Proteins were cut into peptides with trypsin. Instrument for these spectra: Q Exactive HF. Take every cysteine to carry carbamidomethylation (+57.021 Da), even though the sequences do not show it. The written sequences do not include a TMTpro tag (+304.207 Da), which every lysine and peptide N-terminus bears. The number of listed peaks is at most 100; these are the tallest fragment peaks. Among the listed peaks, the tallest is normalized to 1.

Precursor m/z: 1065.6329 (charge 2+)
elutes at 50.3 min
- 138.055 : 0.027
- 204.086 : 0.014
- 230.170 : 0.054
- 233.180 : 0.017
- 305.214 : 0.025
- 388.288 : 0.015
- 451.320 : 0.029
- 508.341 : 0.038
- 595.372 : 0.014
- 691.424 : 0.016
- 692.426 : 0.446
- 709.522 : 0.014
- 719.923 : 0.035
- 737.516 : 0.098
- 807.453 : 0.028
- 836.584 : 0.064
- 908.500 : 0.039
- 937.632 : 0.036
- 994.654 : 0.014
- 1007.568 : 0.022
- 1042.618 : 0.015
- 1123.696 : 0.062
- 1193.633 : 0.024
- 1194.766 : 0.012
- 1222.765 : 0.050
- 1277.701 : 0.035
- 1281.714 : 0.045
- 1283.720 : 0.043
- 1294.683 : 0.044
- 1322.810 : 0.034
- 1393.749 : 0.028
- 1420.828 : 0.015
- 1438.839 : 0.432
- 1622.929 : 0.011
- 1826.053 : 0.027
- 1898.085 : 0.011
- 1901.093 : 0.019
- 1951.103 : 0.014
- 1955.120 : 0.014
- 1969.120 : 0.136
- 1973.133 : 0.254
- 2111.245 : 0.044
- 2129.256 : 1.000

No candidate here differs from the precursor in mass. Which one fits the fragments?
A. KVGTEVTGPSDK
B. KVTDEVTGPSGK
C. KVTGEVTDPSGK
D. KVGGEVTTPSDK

The peptide is KVTGEVTDPSGK (C).

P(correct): 0.99
Ion assignments:
305.214 → whole tag
451.320 → y1
508.341 → y2
595.372 → y3
692.426 → y4
709.522 → a1
719.923 → b8^2+
737.516 → b1
807.453 → y5
836.584 → b2
908.500 → y6
937.632 → b3
994.654 → b4
1007.568 → y7
1123.696 → b5
1193.633 → y9
1194.766 → a6
1222.765 → b6
1294.683 → y10
1393.749 → y11
1420.828 → b8-H2O
1438.839 → b8
1622.929 → b10